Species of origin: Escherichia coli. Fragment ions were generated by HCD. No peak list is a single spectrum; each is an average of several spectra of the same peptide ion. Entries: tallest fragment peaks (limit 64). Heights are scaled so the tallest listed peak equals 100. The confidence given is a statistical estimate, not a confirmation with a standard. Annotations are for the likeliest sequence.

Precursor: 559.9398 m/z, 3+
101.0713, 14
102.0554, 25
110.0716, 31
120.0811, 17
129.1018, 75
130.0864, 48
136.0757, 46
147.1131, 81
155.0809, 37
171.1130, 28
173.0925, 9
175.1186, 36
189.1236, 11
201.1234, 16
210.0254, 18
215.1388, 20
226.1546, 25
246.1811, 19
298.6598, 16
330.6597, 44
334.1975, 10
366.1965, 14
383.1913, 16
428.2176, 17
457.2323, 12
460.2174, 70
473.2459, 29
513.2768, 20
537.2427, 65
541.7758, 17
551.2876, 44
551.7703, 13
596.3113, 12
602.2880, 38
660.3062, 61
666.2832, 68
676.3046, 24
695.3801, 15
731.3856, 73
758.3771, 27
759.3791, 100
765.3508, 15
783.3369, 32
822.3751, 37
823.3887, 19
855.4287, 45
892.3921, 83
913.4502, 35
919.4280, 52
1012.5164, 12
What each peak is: 175.1186 is y1 +R | 537.2427 is y5 | 666.2832 is y6 +E | 765.3508 is y7 +V | 822.3751 is y8 +G | 919.4280 is y9 +P | 460.2174 is y9^2+ | 513.2768 is b4 | 660.3062 is b5 +M[+15.9949] | 330.6597 is b5^2+ | 759.3791 is b6 +V | 913.4502 is b8 +PG | 457.2323 is b8^2+ | 1012.5164 is b9 +V | 473.2459 is y5-64 | 602.2880 is y6-64 | 758.3771 is y8-64 | 855.4287 is y9-64 | 428.2176 is y9-64^2+ | 596.3113 is b5-64 | 695.3801 is b6-64 | 731.3856 is a6 | 383.1913 is internal-PGVE | 102.0554 is immonium E | 823.3887 is y8 isotope
Sequence: IRNEM[+15.9949]VPGVEGGM[+15.9949]TR [confident]
Modified residues: oxidation on M5 and oxidation on M13 | Chemical formula: C67H116N22O24S2 | Monoisotopic mass: 1676.7974 Da | Intensity explained: 56% | Cleavages seen: 8 of 14 | Protein match: Aconitate hydratase A (acnA, P25516) | Protein positions: 726-740